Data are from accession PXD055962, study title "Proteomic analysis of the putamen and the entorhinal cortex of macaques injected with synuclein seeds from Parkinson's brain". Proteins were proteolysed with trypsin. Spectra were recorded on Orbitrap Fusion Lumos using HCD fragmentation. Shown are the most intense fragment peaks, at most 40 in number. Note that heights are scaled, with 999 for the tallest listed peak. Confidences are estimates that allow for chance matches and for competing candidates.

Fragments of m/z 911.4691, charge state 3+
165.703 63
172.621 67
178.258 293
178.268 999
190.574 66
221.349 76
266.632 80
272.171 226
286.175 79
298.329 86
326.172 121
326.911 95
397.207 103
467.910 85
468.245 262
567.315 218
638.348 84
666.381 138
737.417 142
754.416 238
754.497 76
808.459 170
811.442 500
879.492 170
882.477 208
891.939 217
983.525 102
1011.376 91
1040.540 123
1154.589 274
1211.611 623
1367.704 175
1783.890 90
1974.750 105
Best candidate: PVEAAVVAAAAPSSGSGVGGGGTAGPGTGGLPR (confident)
Chemical formula: C115H190N36O41
Error: -1.3 ppm
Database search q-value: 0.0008
Fragment annotation:
m/z 272.171: y2+
m/z 326.172: b3+
m/z 397.207: b4+
m/z 468.245: b5+
m/z 567.315: b6+
m/z 666.381: b7+
m/z 737.417: b8+
m/z 754.416: y8+
m/z 808.459: b9+
m/z 811.442: y9+
m/z 879.492: b10+
m/z 882.477: y10+
m/z 891.939: y22++
m/z 983.525: y11+
m/z 1040.540: y12+
m/z 1154.589: y14+
m/z 1211.611: y15+
m/z 1367.704: y17+